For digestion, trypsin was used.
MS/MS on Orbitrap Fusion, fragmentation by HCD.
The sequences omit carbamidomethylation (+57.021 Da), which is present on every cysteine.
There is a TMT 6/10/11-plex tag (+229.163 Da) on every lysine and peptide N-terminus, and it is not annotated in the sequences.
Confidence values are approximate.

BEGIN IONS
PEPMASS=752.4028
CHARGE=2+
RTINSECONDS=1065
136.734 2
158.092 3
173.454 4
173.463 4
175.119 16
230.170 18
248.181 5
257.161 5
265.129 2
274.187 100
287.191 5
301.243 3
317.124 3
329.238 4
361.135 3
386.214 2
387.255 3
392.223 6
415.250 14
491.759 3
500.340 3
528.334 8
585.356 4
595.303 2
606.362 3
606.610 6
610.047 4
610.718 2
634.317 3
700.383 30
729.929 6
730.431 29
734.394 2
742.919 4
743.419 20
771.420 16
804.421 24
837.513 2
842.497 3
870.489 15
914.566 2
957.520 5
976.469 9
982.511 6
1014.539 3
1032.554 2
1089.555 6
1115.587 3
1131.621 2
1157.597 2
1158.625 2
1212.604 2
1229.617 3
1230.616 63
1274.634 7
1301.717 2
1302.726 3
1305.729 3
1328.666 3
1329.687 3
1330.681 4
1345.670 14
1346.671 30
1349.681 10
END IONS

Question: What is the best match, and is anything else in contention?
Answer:
#1 GQLGDAVSGTDVR (99%)

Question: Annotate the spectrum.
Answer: 175.119: y1 +R; 274.187: y2 +V; 634.317: y6; 804.421: y8 +AV; 976.469: y10 +GD; 1089.555: y11 +L; 287.191: b1 +G; 415.250: b2 +Q; 528.334: b3 +L; 585.356: b4 +G; 700.383: b5 +D; 771.420: b6 +A; 870.489: b7 +V; 957.520: b8 +S; 1014.539: b9 +G; 1115.587: b10 +T; 1230.616: b11 +D; 1329.687: b12 +V; 158.092: y1-NH3; 257.161: y2-NH3; 1212.604: b11-H2O; 387.255: a2; 500.340: a3; 743.419: a6; 842.497: a7; 361.135: int(SGTD); 230.170: cleaved tag; 1330.681: b12 13C

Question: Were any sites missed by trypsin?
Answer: None.

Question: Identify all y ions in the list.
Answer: y1, y2, y6, y8, y10 and y11.

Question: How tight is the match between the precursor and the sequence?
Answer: The deviation from the calculated m/z of 752.4019 is +1.2 ppm.